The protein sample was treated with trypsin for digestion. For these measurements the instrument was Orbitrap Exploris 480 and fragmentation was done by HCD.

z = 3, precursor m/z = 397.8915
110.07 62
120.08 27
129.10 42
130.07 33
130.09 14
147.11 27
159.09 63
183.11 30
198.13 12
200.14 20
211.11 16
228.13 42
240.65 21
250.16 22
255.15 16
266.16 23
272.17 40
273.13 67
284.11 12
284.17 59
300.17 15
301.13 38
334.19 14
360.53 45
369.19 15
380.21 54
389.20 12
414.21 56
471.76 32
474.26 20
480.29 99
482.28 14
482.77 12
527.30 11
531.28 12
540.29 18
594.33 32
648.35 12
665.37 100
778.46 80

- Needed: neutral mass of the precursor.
  The calculation (m/z − 1.00728) × 3 returns 1190.653 Da.

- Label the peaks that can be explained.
  110.07 = immonium H, 129.10 = y1-H2O+, 130.09 = y1-NH3+, 147.11 = y1+, 159.09 = immonium W, 200.14 = a2+, 211.11 = b2-NH3+, 228.13 = b2+, 240.65 = y4++, 266.16 = y2-H2O+, 272.17 = WL-CO internal, 273.13 = NW-CO internal, 284.17 = y2+, 300.17 = WL internal, 301.13 = NW internal, 334.19 = PVH internal, 414.21 = b3+, 474.26 = y8-NH3++, 480.29 = y4+, 482.77 = y8++, 527.30 = b4+, 531.28 = y9-NH3++, 594.33 = y5+, 648.35 = y6-NH3+, 665.37 = y6+, 778.46 = y7+

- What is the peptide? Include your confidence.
  INWLANPVHK
Confidence in the match: confident

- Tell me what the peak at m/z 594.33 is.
  The peak at m/z 594.33 is the ion y5+, which here means the last 5 residues (NPVHK), charge 1+.

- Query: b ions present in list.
  b2, b3 and b4.

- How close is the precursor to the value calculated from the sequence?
  Referenced to the computed m/z of 397.8926, the error is -2.8 ppm.

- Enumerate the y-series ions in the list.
  y1, y2, y4, y5, y6, y7 and y8.